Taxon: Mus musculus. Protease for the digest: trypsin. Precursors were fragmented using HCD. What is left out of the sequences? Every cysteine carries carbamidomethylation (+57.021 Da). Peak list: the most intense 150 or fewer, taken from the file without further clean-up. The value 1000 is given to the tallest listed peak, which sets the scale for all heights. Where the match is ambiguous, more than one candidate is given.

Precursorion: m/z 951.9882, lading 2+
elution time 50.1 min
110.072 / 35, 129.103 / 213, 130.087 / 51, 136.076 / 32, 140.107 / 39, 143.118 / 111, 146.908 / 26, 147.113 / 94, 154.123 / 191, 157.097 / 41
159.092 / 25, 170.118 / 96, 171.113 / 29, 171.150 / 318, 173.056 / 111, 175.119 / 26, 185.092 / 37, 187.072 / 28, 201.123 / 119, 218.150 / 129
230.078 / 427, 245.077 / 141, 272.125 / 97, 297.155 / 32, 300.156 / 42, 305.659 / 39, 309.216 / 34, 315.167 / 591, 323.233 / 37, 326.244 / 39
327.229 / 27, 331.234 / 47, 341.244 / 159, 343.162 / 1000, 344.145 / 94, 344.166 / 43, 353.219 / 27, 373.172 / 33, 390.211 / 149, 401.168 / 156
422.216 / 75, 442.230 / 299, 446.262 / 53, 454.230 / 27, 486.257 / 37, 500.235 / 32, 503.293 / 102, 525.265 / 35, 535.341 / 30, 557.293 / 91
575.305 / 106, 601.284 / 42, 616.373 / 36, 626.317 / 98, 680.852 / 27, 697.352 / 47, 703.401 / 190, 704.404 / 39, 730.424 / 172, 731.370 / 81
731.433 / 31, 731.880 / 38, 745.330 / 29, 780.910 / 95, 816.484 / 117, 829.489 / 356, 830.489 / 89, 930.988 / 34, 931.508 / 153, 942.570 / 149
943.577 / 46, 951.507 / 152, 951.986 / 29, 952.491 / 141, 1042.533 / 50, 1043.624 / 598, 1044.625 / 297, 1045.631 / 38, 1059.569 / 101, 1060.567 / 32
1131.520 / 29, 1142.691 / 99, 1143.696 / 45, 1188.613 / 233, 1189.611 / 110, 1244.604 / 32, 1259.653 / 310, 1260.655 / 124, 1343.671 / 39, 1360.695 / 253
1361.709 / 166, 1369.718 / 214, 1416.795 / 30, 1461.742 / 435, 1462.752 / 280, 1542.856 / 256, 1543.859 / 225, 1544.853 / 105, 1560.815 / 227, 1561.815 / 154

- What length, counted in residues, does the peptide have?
  17 amino acid residues.

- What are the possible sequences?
  [+43.0058]-EGIVTTAEQDIKEDIAK
Probability correct: 90%

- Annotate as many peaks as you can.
  147.113 y1; 218.150 y2; 331.234 y3; 446.262 y4; 575.305 y5; 703.401 y6; 816.484 y7; 931.508 y8; 1059.569 y9; 1188.613 y10; 1259.653 y11; 1360.695 y12; 680.852 y12²⁺; 1461.742 y13; 731.370 y13²⁺; 1560.815 y14; 780.910 y14²⁺; 173.056 b1; 230.078 b2; 343.162 b3; 442.230 b4; 129.103 y1-H2O; 130.087 y1-NH3; 201.123 y2-NH3; 557.293 y5-H2O; 1042.533 y9-NH3; 1343.671 y12-NH3; 525.265 b5-H2O; 626.317 b6-H2O; 697.352 b7-H2O; 315.167 a3; 951.986 precursor²⁺; 143.118 int GI-CO; 171.113 int GI; 245.077 int ED; 300.156 int DIA; 373.172 int KED; 486.257 int DIKE; 344.166 b3 M+1; 704.404 y6 M+1; 1060.567 y9 M+1; 1189.611 y10 M+1; 1260.655 y11 M+1; 1361.709 y12 M+1; 1462.752 y13 M+1; 1561.815 y14 M+1

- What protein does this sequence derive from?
  Heat shock protein 75 kDa, mitochondrial (Trap1, Q9CQN1), residues 452 to 468.

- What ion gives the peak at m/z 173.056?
  Peak at m/z 173.056, assigned b1: the first residue (E), charge 1+.